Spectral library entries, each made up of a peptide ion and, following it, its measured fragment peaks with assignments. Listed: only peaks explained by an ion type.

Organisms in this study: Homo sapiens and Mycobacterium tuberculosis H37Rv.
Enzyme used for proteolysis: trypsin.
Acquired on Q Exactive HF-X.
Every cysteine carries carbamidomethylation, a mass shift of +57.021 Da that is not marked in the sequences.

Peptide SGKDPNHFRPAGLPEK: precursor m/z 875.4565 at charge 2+
110.071: 52 = immonium H
129.102: 403 = y1-18
130.086: 82 = y1-17
147.113: 161 = y1
199.108: 87 = int. PE-28
227.102: 166 = int. PE
258.145: 56 = y2-18
273.155: 73 = b3
276.155: 55 = y2
355.197: 74 = y3-18
370.171: 102 = b4-18
373.208: 662 = y3
388.182: 664 = b4
543.314: 50 = y5
673.356: 146 = y12-17^2
681.866: 999 = y12^2
689.355: 114 = b13^2
711.404: 149 = y7
736.337: 101 = b7
739.377: 104 = y13^2
802.402: 160 = b15^2
866.452: 124 = parent-18^2
866.944: 333 = parent-17^2
883.404: 64 = b8
1014.573: 143 = y9
1039.505: 108 = b9
1151.633: 101 = y10
1345.703: 63 = y12-17
1349.707: 136 = a13
1362.725: 517 = y12
1377.701: 328 = b13
1477.759: 50 = y13
Match confidence: confident

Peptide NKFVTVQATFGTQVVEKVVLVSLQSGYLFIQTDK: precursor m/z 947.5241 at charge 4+
101.071: 319 = immonium Q
120.081: 796 = immonium F
129.102: 883 = y1-18
136.076: 732 = immonium Y
147.113: 261 = y1
173.128: 275 = int. VT-28
201.123: 324 = int. VT
213.159: 165 = int. VL
216.098: 161 = int. QS
226.118: 175 = b2-17
242.150: 216 = int. LQ
243.145: 168 = b2
262.139: 157 = y2
329.181: 180 = int. TVQ
363.187: 366 = y3
390.213: 191 = b3
473.234: 200 = y4-18
474.217: 202 = y4-17
489.281: 291 = b4
491.245: 515 = y4
604.329: 487 = y5
689.399: 289 = b6
751.398: 824 = y6
817.456: 212 = b7
864.482: 479 = y7
875.462: 161 = b16^2
888.493: 166 = b8
939.510: 183 = b17^2
989.042: 491 = b18^2
989.545: 658 = b9
1027.549: 316 = y8
1038.578: 582 = b19^2
1084.567: 758 = y9
1095.119: 290 = b20^2
1144.655: 181 = b21^2
1171.599: 999 = y10
1282.636: 313 = y11-17
1299.652: 341 = y11
Match confidence: confident

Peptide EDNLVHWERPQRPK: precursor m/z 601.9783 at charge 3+
102.055: 164 = a1
110.072: 314 = immonium H
129.102: 289 = y1-18
130.086: 98 = y1-17
147.113: 136 = y1
227.066: 111 = b2-18
237.134: 84 = int. VH
244.166: 87 = y2
245.077: 90 = b2
341.109: 318 = b3-18
359.120: 189 = b3
454.194: 99 = b4-18
548.804: 316 = y8^2
595.976: 283 = parent-18^3
596.310: 344 = parent-17^3
608.821: 128 = y9-17^2
617.333: 999 = y9^2
625.378: 89 = y5
666.868: 645 = y10^2
723.410: 203 = y11^2
780.431: 200 = y12^2
Match confidence: confident

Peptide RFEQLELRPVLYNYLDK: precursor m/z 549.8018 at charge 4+
101.071: 143 = immonium Q
102.055: 175 = immonium E
120.081: 343 = immonium F
129.102: 701 = y1-18
136.076: 999 = immonium Y
147.113: 234 = y1
262.140: 177 = y2
433.219: 192 = b3
561.275: 221 = b4
634.858: 339 = b10^2
652.332: 199 = y5
691.400: 365 = b11^2
697.397: 170 = y11^2
829.957: 158 = b13^2
Match confidence: confident

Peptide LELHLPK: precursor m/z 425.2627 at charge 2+
102.055: 154 = immonium E
110.071: 517 = immonium H
129.102: 440 = y1-18
130.086: 218 = y1-17
147.112: 394 = y1
215.139: 988 = a2
223.155: 206 = int. LH-28
226.154: 208 = y2-18
243.133: 537 = b2
244.165: 833 = y2
247.657: 91 = y4^2
251.150: 962 = int. LH
304.199: 97 = y5^2
357.249: 388 = y3
359.715: 134 = y6-18^2
362.182: 224 = int. ELH-18
364.233: 999 = int. LHL
380.192: 756 = int. ELH
465.281: 264 = a4
475.265: 138 = b4-18
493.276: 688 = b4
494.311: 158 = y4
578.364: 104 = a5
606.360: 179 = b5
607.391: 501 = y5
736.434: 467 = y6
Match confidence: confident